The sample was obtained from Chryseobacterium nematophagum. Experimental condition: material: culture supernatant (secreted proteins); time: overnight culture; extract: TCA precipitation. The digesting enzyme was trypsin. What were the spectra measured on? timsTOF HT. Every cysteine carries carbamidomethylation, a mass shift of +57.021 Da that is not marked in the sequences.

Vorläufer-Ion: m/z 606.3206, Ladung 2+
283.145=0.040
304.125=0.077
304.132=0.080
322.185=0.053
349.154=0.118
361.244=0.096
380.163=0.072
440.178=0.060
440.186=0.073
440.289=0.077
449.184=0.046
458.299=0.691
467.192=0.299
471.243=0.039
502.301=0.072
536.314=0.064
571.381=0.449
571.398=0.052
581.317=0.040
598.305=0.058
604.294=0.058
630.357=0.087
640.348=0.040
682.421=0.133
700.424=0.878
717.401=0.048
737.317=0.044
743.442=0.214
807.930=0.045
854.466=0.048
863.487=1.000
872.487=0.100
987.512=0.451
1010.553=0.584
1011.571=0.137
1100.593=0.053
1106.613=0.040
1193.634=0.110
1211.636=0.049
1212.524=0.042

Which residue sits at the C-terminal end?
Lysine, i.e. K.

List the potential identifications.
SNFYELPTLK
Certainty: secure, 99%

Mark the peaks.
b_3 = 349.154; y_3 = 361.244; internal-FYE = 440.178; y_4-H2O = 440.289; y_4 = 458.299; y_5 = 571.381; y_6-H2O = 682.421; y_6 = 700.424; b_6-NH3 = 737.317; y_7 = 863.487; y_8 = 1010.553; precursor = 1211.636

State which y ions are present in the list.
y3, y4, y5, y6, y7 and y8.

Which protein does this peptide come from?
SH3 domain-containing protein (D1632_08155, A0A3M7LC13), residues 298 to 307.

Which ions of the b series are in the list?
b3.

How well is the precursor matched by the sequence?
Error +2.7 ppm vs. calculated m/z 606.3190.